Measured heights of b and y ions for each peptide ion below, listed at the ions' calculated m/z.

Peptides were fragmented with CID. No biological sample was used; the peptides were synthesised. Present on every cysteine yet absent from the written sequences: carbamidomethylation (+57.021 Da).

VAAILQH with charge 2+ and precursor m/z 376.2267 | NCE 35
<pre>
* pico 156.077 intens. 69 (y1)
* pico 171.113 intens. 36 (b2)
* pico 242.150 intens. 29 (b3)
* pico 284.135 intens. 15 (y2)
* pico 291.174 intens. 14 (y5++)
* pico 355.234 intens. 41 (b4)
* pico 397.219 intens. 59 (y3)
* pico 468.318 intens. 24 (b5)
* pico 510.303 intens. 39 (y4)
* pico 581.341 intens. 100 (y5)
* pico 596.377 intens. 25 (b6)
</pre>

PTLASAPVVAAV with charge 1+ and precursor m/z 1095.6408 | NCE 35
<pre>
* pico 359.229 intens. 1 (y4)
* pico 383.229 intens. 14 (b4)
* pico 470.261 intens. 4 (b5)
* pico 541.298 intens. 29 (b6)
* pico 555.350 intens. 89 (y6)
* pico 626.387 intens. 13 (y7)
* pico 638.351 intens. 8 (b7)
* pico 713.419 intens. 8 (y8)
* pico 737.419 intens. 30 (b8)
* pico 784.456 intens. 3 (y9)
* pico 836.488 intens. 82 (b9)
* pico 897.540 intens. 7 (y10)
* pico 907.525 intens. 78 (b10)
* pico 978.562 intens. 100 (b11)
</pre>

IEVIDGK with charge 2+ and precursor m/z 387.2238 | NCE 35
<pre>
* pico 204.134 intens. 16 (y2)
* pico 216.626 intens. 2 (y4++)
* pico 243.134 intens. 54 (b2)
* pico 319.161 intens. 3 (y3)
* pico 342.202 intens. 8 (b3)
* pico 432.245 intens. 14 (y4)
* pico 455.286 intens. 2 (b4)
* pico 531.314 intens. 100 (y5)
* pico 570.313 intens. 15 (b5)
* pico 660.356 intens. 12 (y6)
</pre>

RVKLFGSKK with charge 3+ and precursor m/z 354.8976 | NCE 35
<pre>
* pico 147.113 intens. 10 (y1)
* pico 249.182 intens. 14 (b4++)
* pico 275.208 intens. 10 (y2)
* pico 283.668 intens. 14 (y5++)
* pico 322.716 intens. 14 (b5++)
* pico 340.211 intens. 24 (y6++)
* pico 384.272 intens. 24 (b3)
* pico 419.261 intens. 19 (y4)
* pico 458.790 intens. 100 (b8++)
* pico 497.356 intens. 10 (b4)
* pico 566.330 intens. 10 (y5)
</pre>

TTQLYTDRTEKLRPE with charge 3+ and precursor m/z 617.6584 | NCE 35
<pre>
* pico 203.103 intens. 3 (b2)
* pico 245.113 intens. 2 (y2)
* pico 321.700 intens. 1 (y5++)
* pico 331.161 intens. 3 (b3)
* pico 401.214 intens. 2 (y3)
* pico 444.245 intens. 4 (b4)
* pico 514.298 intens. 26 (y4)
* pico 572.309 intens. 8 (y9++)
* pico 605.291 intens. 2 (b10++)
* pico 622.833 intens. 7 (y10++)
* pico 642.393 intens. 7 (y5)
* pico 704.365 intens. 88 (y11++)
* pico 708.356 intens. 1 (b6)
* pico 760.907 intens. 78 (y12++)
* pico 771.436 intens. 2 (y6)
* pico 803.931 intens. 3 (b13++)
* pico 823.383 intens. 3 (b7)
* pico 824.936 intens. 100 (y13++)
* pico 852.457 intens. 1 (b14++)
* pico 872.484 intens. 2 (y7)
* pico 875.460 intens. 5 (y14++)
</pre>

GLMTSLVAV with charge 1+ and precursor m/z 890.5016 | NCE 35
<pre>
* pico 401.276 intens. 1 (y4)
* pico 403.201 intens. 2 (b4)
* pico 490.233 intens. 2 (b5)
* pico 589.356 intens. 4 (y6)
* pico 603.317 intens. 24 (b6)
* pico 702.385 intens. 100 (b7)
* pico 720.396 intens. 2 (y7)
* pico 773.423 intens. 91 (b8)
</pre>

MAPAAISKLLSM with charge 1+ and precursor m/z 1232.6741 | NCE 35
<pre>
* pico 442.212 intens. 6 (b5)
* pico 555.296 intens. 15 (b6)
* pico 591.353 intens. 3 (y5)
* pico 642.328 intens. 8 (b7)
* pico 678.385 intens. 9 (y6)
* pico 770.423 intens. 9 (b8)
* pico 791.470 intens. 3 (y7)
* pico 862.507 intens. 3 (y8)
* pico 883.507 intens. 64 (b9)
* pico 996.591 intens. 100 (b10)
* pico 1030.597 intens. 22 (y10)
* pico 1083.623 intens. 55 (b11)
* pico 1101.634 intens. 2 (y11)
</pre>

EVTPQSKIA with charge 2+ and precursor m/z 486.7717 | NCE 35
<pre>
* pico 229.118 intens. 7 (b2)
* pico 273.666 intens. 13 (y5++)
* pico 322.192 intens. 13 (y6++)
* pico 330.166 intens. 13 (b3)
* pico 372.716 intens. 27 (y7++)
* pico 385.706 intens. 20 (b7++)
* pico 418.266 intens. 13 (y4)
* pico 422.250 intens. 40 (y8++)
* pico 442.248 intens. 100 (b8++)
* pico 643.377 intens. 27 (y6)
* pico 744.425 intens. 20 (y7)
* pico 770.404 intens. 20 (b7)
* pico 843.493 intens. 13 (y8)
</pre>

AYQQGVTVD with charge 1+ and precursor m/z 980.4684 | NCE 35
<pre>
* pico 363.166 intens. 3 (b3)
* pico 491.225 intens. 5 (b4)
* pico 548.246 intens. 5 (b5)
* pico 618.309 intens. 12 (y6)
* pico 647.315 intens. 39 (b6)
* pico 746.368 intens. 11 (y7)
* pico 748.362 intens. 22 (b7)
* pico 847.431 intens. 100 (b8)
</pre>